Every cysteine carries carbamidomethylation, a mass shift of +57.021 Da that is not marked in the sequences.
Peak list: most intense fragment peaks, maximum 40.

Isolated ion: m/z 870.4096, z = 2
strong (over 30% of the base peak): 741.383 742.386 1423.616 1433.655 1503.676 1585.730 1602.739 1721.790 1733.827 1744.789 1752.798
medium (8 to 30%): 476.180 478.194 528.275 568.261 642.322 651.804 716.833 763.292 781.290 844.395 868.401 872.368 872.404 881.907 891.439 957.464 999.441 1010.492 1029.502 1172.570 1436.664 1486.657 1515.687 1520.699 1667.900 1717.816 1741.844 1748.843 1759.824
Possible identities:
1) NLATQNVDTAGSFDSVT (0.90)
PTMs: none
Formula: C72H114N20O30
Calculated monoisotopic mass: 1738.8010 Da
Error: +2.1 ppm
Explained intensity: 33%
Bond coverage: 5 of 16
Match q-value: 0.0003
From protein: WD repeat and coiled-coil-containing protein (Wdcp, A0A1Y7VJP4)
Residues: 694-710
Organism: Mus musculus
Neutral mass: 1738.805 Da
Stretches of unproven order: N1-Q5, D8-T9, A10-S12, F13-T17
Matched peaks: b16-H2O+ 1602.739 | b15-H2O+ 1503.676 | y14-H2O+ 1423.616 | b7+ 741.383 | b5+ 528.275 | y10+ 999.441 | b6+ 642.322 | b9+ 957.464 | y5+ 568.261 | b10-H2O+ 1010.492 | b12+ 1172.570

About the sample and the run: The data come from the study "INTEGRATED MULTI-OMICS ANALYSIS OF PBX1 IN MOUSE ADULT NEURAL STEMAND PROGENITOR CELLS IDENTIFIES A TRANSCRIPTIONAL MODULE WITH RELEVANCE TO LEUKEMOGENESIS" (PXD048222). Organism of origin: Mus musculus. The proteins had been digested by trypsin. Instrument: timsTOF Pro 2. Fragments with a clear isotope pattern were recalculated as singly charged ions.